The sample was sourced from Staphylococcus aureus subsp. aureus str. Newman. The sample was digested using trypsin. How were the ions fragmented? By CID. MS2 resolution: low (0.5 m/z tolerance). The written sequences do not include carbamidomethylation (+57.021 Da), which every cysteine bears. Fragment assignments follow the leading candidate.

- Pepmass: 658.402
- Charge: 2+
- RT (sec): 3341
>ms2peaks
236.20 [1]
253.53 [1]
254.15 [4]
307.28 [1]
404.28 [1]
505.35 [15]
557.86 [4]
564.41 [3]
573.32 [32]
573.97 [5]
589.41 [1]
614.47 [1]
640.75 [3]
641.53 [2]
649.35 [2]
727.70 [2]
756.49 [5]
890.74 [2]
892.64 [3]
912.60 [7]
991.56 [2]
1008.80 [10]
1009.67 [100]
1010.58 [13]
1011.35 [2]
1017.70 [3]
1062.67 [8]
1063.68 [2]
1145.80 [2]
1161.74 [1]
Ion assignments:
- 254.15: y2
- 589.41: y5
- 912.60: y8
- 1009.67: y9
- 505.35: y9++
- 573.32: y10++
- 307.28: b3
- 614.47: b6
- 727.70: b7
- 890.74: b8
- 1062.67: b10
- 1161.74: b11
- 991.56: y9-H2O
- 564.41: y10-H2O++
- 649.35: p-H2O++
- 1010.58: y9 M+1
- 1063.68: b10 M+1
Putative peptide: AVK(+8)PPIIYGDVK(+8)
Probability: 99%
Chemical formula: C50[13C]12H102N10[15N]4O16; Explained intensity: 83%; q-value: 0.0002; Protein match: 5-methyltetrahydropteroyltriglutamate--homocysteine methyltransferase (metE, A6QE38); Position in protein: 505-516; Taxon: Staphylococcus aureus; Measured neutral mass: 1314.789 Da; Order taken from the database: A1-V2, P5-I6, G9-D10